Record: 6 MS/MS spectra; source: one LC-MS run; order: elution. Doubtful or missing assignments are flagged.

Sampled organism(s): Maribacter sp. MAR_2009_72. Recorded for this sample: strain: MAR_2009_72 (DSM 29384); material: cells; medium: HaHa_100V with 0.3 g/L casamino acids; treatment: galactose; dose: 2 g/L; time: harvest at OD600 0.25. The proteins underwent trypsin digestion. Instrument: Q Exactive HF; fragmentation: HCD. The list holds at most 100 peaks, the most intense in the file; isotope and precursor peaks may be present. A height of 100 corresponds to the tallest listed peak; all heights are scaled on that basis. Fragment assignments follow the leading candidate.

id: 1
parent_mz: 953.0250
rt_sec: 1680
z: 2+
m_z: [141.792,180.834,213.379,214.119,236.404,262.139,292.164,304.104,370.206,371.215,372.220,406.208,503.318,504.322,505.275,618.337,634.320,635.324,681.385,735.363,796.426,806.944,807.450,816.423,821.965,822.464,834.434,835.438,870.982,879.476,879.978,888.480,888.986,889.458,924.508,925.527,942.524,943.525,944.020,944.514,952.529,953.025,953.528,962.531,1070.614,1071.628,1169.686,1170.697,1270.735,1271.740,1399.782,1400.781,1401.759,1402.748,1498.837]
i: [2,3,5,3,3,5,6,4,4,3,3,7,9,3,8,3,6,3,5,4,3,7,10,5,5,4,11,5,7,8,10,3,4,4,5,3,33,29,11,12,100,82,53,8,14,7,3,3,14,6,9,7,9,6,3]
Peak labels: 262.14 -> y2 +DK, 503.32 -> y4 +LK, 618.34 -> y5 +D, 942.52 -> y9, 1070.61 -> y10 +K, 1169.69 -> y11 +V, 1270.74 -> y12 +T, 1399.78 -> y13 +E, 1498.84 -> y14 +V, 806.94 -> y15^2 +N, 870.98 -> y16^2 +K, 292.16 -> b2 +YK, 406.21 -> b3 +N, 505.28 -> b4 +V, 634.32 -> b5 +E, 735.36 -> b6 +T, 834.43 -> b7 +V, 962.53 -> b8 +K, 1401.76 -> b13, 821.97 -> b15^2 +LK, 879.48 -> b16^2 +D, 372.22 -> y3-H2O, 924.51 -> y9-H2O, 816.42 -> b7-H2O, 952.53 -> precursor^2, 214.12 -> internal NV, 504.32 -> y4 iso1, 635.32 -> b5 iso1, 807.45 -> y15^2 iso1, 822.46 -> b15^2 iso1, 835.44 -> b7 iso1, 879.98 -> b16^2 iso1, 943.53 -> y9 iso1, 953.03 -> precursor^2 iso1, 953.53 -> precursor^2 iso2, 1170.70 -> y11 iso1, 1271.74 -> y12 iso1, 1400.78 -> y13 iso1
Peptide matches:
* YKNVETVKPGGLDLKDK via the M+1 peak, 0.99

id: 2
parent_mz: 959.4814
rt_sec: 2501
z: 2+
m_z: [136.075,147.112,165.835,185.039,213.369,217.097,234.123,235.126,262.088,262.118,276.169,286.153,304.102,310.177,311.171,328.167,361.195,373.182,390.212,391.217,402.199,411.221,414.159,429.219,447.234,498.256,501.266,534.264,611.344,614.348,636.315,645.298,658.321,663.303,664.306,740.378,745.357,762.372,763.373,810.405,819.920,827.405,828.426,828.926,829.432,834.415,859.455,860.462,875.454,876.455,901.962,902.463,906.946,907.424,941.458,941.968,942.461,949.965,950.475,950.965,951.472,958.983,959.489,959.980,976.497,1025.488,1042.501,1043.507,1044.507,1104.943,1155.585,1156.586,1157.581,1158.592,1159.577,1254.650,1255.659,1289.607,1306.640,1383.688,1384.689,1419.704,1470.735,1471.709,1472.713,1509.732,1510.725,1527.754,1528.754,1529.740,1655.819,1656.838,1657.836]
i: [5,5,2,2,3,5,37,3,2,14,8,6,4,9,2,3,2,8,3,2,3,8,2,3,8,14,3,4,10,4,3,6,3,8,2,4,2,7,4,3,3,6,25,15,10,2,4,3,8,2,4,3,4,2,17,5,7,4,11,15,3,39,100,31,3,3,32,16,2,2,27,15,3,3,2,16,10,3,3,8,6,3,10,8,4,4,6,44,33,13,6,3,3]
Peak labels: 147.11 -> y1 +K, 310.18 -> y2 +Y, 411.22 -> y3 +T, 498.26 -> y4 +S, 611.34 -> y5 +L, 740.38 -> y6 +E, 827.41 -> y7 +S, 941.46 -> y8 +N, 1042.50 -> y9 +T, 1155.59 -> y10 +I, 1254.65 -> y11 +V, 1383.69 -> y12 +E, 1470.74 -> y13 +S, 1527.75 -> y14 +G, 1655.82 -> y15 +K, 828.43 -> y15^2, 901.96 -> y16^2 +F, 262.12 -> b2 +NF, 390.21 -> b3 +K, 447.23 -> b4 +G, 534.26 -> b5 +S, 663.30 -> b6 +E, 762.37 -> b7 +V, 875.45 -> b8 +I, 976.50 -> b9 +T, 1306.64 -> b12 +NSE, 1419.70 -> b13 +L, 1025.49 -> y9-NH3, 1509.73 -> y14-H2O, 1510.73 -> y14-NH3, 819.92 -> y15-NH3^2, 373.18 -> b3-NH3, 429.22 -> b4-H2O, 645.30 -> b6-H2O, 745.36 -> b7-NH3, 1159.58 -> b11-H2O, 1289.61 -> b12-NH3, 234.12 -> a2, 949.97 -> precursor-H2O^2, 950.48 -> precursor-NH3^2, 958.98 -> precursor^2, 276.17 -> internal FK, 402.20 -> internal KGSE, 136.08 -> immonium Y, 235.13 -> a2 iso1, 664.31 -> b6 iso1, 763.37 -> b7 iso1, 828.93 -> y15^2 iso1, 829.43 -> y15^2 iso2, 876.46 -> b8 iso1, 902.46 -> y16^2 iso1, 942.46 -> y8 iso1, 959.49 -> precursor^2 iso1, 1043.51 -> y9 iso1, 1044.51 -> y9 iso2, 1156.59 -> y10 iso1, 1157.58 -> y10 iso2, 1158.59 -> y10 iso3, 1255.66 -> y11 iso1, 1384.69 -> y12 iso1, 1528.75 -> y14 iso1
Peptide matches:
* NFKGSEVITNSELSTYK via the M+1 peak, 0.99

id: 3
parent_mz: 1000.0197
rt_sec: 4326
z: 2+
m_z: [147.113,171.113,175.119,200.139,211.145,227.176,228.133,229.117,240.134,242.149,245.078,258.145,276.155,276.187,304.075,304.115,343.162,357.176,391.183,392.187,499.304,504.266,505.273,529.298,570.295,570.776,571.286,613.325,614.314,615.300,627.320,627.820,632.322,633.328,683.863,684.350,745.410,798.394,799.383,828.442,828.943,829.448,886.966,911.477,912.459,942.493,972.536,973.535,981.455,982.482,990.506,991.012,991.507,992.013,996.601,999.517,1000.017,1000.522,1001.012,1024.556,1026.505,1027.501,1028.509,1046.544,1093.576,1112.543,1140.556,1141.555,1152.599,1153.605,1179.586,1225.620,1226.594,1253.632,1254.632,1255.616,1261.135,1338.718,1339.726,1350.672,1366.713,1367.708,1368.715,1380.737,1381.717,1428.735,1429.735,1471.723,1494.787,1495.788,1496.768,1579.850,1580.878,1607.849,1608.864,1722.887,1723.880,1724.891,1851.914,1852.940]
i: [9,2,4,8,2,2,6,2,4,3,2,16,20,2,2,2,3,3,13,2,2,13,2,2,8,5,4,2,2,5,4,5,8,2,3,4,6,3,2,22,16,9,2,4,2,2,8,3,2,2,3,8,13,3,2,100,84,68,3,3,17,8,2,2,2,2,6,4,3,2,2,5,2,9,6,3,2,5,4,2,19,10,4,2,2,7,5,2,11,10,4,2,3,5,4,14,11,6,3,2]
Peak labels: 147.11 -> y1 +K, 276.16 -> y2 +E, 391.18 -> y3 +D, 504.27 -> y4 +L, 632.32 -> y5 +Q, 745.41 -> y6 +L, 972.54 -> y8 +NL, 1428.74 -> y12, 828.44 -> y14^2 +AR, 942.49 -> y16^2 +ID, 228.13 -> b2 +NI, 343.16 -> b3 +D, 570.30 -> b5 +AR, 798.39 -> b7 +PM, 911.48 -> b8 +L, 1026.51 -> b9 +D, 1140.56 -> b10 +N, 570.78 -> b10^2, 1253.63 -> b11 +L, 627.32 -> b11^2, 1366.71 -> b12 +L, 683.86 -> b12^2, 1494.79 -> b13 +Q, 1607.85 -> b14 +L, 1722.89 -> b15 +D, 1851.91 -> b16 +E, 258.15 -> y2-H2O, 614.31 -> y5-H2O, 615.30 -> y5-NH3, 200.14 -> a2, 1338.72 -> a12, 990.51 -> precursor-H2O^2, 991.01 -> precursor-NH3^2, 999.52 -> precursor^2, 227.18 -> internal LL, 229.12 -> internal ID, 242.15 -> internal LQ, 245.08 -> internal DE, 357.18 -> internal QLD, 392.19 -> y3 iso1, 505.27 -> y4 iso1, 627.82 -> b11^2 iso1, 633.33 -> y5 iso1, 828.94 -> y14^2 iso1, 829.45 -> y14^2 iso2, 973.54 -> y8 iso1, 991.51 -> precursor-NH3^2 iso1, 992.01 -> precursor-NH3^2 iso2, 1000.02 -> precursor^2 iso1, 1000.52 -> precursor^2 iso2, 1027.50 -> b9 iso1, 1028.51 -> b9 iso2, 1141.56 -> b10 iso1, 1254.63 -> b11 iso1, 1339.73 -> a12 iso1, 1367.71 -> b12 iso1, 1368.72 -> b12 iso2, 1429.74 -> y12 iso1, 1495.79 -> b13 iso1, 1608.86 -> b14 iso1, 1723.88 -> b15 iso1, 1724.89 -> b15 iso2
Peptide matches:
* NIDARPMLDNLLQLDEK via the M+1 peak, 0.99

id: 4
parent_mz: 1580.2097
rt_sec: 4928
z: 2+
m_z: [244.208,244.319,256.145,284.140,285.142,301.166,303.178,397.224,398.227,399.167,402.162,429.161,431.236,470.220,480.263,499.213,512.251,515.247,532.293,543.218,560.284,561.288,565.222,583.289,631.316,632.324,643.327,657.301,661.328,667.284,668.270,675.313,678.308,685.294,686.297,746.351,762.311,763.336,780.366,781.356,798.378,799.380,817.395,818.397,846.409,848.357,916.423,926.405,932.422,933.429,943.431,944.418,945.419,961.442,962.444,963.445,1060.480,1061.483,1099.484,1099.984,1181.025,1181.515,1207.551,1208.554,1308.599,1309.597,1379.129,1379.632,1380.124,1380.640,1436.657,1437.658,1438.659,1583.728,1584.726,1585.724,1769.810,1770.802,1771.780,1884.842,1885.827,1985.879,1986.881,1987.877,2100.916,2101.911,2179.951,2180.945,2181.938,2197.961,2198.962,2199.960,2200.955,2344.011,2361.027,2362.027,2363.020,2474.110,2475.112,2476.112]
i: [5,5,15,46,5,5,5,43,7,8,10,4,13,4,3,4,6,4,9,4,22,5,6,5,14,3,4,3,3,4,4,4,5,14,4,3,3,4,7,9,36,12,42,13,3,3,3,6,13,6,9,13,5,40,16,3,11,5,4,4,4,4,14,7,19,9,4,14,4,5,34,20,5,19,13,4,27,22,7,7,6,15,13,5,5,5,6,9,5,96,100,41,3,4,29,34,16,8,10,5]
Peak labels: 303.18 -> y2 +QR, 431.24 -> y3 +Q, 560.28 -> y4 +E, 631.32 -> y5 +A, 817.40 -> y6 +W, 932.42 -> y7 +D, 1060.48 -> y8 +Q, 1207.55 -> y9 +F, 1308.60 -> y10 +T, 1379.63 -> y11 +A, 1436.66 -> y12 +G, 1583.73 -> y13 +F, 1769.81 -> y14 +W, 1884.84 -> y15 +D, 1985.88 -> y16 +T, 2100.92 -> y17 +D, 2197.96 -> y18 +P, 1099.48 -> y18^2, 2361.03 -> y19 +Y, 1181.03 -> y19^2, 2474.11 -> y20 +L, 1379.13 -> y22^2 +PW, 402.16 -> b4, 499.21 -> b5 +P, 685.29 -> b6 +W, 798.38 -> b7 +L, 961.44 -> b8 +Y, 2179.95 -> y18-H2O, 2180.95 -> y18-NH3, 667.28 -> b6-H2O, 668.27 -> b6-NH3, 780.37 -> b7-H2O, 781.36 -> b7-NH3, 943.43 -> b8-H2O, 944.42 -> b8-NH3, 657.30 -> a6, 256.15 -> internal PW-CO, 284.14 -> internal PW, 397.22 -> internal PWL, 399.17 -> internal DPW, 429.16 -> internal PDTD, 512.25 -> internal DPWL, 762.31 -> internal PDTDWF, 285.14 -> internal PW iso1, 398.23 -> internal PWL iso1, 561.29 -> y4 iso1, 632.32 -> y5 iso1, 686.30 -> b6 iso1, 799.38 -> b7 iso1, 818.40 -> y6 iso1, 933.43 -> y7 iso1, 945.42 -> b8-NH3 iso1, 962.44 -> b8 iso1, 963.45 -> b8 iso2, 1061.48 -> y8 iso1, 1099.98 -> y18^2 iso1, 1208.55 -> y9 iso1, 1309.60 -> y10 iso1, 1380.64 -> y11 iso1, 1437.66 -> y12 iso1, 1438.66 -> y12 iso2, 1584.73 -> y13 iso1, 1585.72 -> y13 iso2, 1770.80 -> y14 iso1, 1986.88 -> y16 iso1, 1987.88 -> y16 iso2, 2101.91 -> y17 iso1, 2181.94 -> y18-NH3 iso1, 2198.96 -> y18 iso1, 2199.96 -> y18 iso2, 2200.96 -> y18 iso3, 2362.03 -> y19 iso1, 2363.02 -> y19 iso2, 2475.11 -> y20 iso1, 2476.11 -> y20 iso2
Peptide matches:
* TNADPWLYPDTDWFGATFQDWAEQQR via the M+1 peak, 0.99

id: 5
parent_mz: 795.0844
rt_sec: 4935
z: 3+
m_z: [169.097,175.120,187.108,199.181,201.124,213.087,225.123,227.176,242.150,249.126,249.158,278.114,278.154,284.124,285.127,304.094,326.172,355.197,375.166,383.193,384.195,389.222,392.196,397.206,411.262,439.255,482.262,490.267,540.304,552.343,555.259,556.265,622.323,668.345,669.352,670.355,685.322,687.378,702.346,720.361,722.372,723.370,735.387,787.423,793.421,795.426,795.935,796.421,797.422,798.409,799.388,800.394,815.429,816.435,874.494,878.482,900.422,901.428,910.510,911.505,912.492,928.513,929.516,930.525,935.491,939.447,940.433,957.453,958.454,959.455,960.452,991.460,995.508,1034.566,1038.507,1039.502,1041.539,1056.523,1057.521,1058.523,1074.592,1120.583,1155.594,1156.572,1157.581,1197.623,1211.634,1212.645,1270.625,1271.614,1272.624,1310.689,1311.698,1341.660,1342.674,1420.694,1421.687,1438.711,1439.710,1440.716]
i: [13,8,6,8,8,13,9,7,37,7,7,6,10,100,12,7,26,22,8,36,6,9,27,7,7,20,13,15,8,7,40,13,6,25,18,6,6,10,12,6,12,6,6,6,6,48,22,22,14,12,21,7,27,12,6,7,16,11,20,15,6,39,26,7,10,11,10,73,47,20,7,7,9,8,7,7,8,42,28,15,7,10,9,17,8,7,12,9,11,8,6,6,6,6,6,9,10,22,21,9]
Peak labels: 278.15 -> y2 +MK, 392.20 -> y3 +N, 555.26 -> y4 +Y, 668.35 -> y5 +I, 799.39 -> y6 +M, 900.42 -> y7 +T, 957.45 -> y8 +G, 1056.52 -> y9 +V, 1155.59 -> y10 +V, 1270.63 -> y11 +D, 1341.66 -> y12 +A, 242.15 -> b2 +IQ, 389.22 -> b3 +F, 490.27 -> b4 +T, 702.35 -> b6 +PD, 815.43 -> b7 +L, 928.51 -> b8 +L, 375.17 -> y3-NH3, 939.45 -> y8-H2O, 940.43 -> y8-NH3, 1038.51 -> y9-H2O, 1039.50 -> y9-NH3, 225.12 -> b2-NH3, 685.32 -> b6-NH3, 798.41 -> b7-NH3, 910.51 -> b8-H2O, 199.18 -> internal LL-CO, 213.09 -> internal PD, 227.18 -> internal LL, 249.13 -> internal FT, 278.11 -> internal YN, 326.17 -> internal PDL, 411.26 -> internal LLP(ox)A, 439.26 -> internal PDLL, 556.27 -> y4 iso1, 669.35 -> y5 iso1, 670.36 -> y5 iso2, 800.39 -> y6 iso1, 816.44 -> b7 iso1, 901.43 -> y7 iso1, 929.52 -> b8 iso1, 930.53 -> b8 iso2, 958.45 -> y8 iso1, 959.46 -> y8 iso2, 960.45 -> y8 iso3, 1057.52 -> y9 iso1, 1058.52 -> y9 iso2, 1342.67 -> y12 iso1
Peptide matches:
* IQFTPDLLP(ox)ADVVGTMIYNMK via the M+1 peak, 0.90

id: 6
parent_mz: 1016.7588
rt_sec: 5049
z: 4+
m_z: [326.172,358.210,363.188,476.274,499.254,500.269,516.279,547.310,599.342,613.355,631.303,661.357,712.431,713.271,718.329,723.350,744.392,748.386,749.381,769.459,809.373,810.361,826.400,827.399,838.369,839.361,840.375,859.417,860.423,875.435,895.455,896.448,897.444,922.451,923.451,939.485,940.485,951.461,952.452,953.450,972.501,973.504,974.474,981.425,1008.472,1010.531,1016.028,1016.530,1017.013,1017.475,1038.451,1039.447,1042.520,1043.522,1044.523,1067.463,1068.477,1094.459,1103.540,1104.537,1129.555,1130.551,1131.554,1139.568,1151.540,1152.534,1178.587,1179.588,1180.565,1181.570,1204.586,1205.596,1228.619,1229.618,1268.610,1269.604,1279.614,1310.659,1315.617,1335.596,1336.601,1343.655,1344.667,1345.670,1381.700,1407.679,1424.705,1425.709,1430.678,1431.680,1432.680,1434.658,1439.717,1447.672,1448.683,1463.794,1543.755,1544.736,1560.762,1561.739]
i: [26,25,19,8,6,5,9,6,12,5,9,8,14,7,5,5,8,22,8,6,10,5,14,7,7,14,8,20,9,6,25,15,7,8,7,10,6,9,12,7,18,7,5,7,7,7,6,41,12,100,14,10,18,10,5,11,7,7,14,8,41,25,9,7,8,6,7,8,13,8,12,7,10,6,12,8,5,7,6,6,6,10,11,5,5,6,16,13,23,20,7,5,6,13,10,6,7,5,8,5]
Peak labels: 358.21 -> y3 +PNK, 516.28 -> y5 +GT, 631.30 -> y6 +D, 744.39 -> y7 +L, 859.42 -> y8 +D, 972.50 -> y9 +I, 1103.54 -> y10 +M, 1204.59 -> y11 +T, 1447.67 -> y13 +DQ, 1560.76 -> y14 +L, 499.25 -> b5, 826.40 -> b8 +NNV, 939.49 -> b9 +I, 1010.53 -> b10 +A, 1139.57 -> b11 +E, 1268.61 -> b12 +E, 1381.70 -> b13 +I, 1315.62 -> y12-NH3, 1543.76 -> y14-NH3, 809.37 -> b8-NH3, 922.45 -> b9-NH3, 827.40 -> b8 iso1, 860.42 -> y8 iso1, 923.45 -> b9-NH3 iso1, 940.49 -> b9 iso1, 973.50 -> y9 iso1, 1104.54 -> y10 iso1, 1205.60 -> y11 iso1, 1269.60 -> b12 iso1, 1448.68 -> y13 iso1
Peptide matches:
* AVDNVNNVIAEEILGM(ox)SVFDQNLLDQTMIDLDGTPNK via the M+2 peak, 0.80
* AVDNVNNVIAEEILGM(ox)SVFDQN(deam)LLDQTMIDLDGTPNK via the M+1 peak, 0.05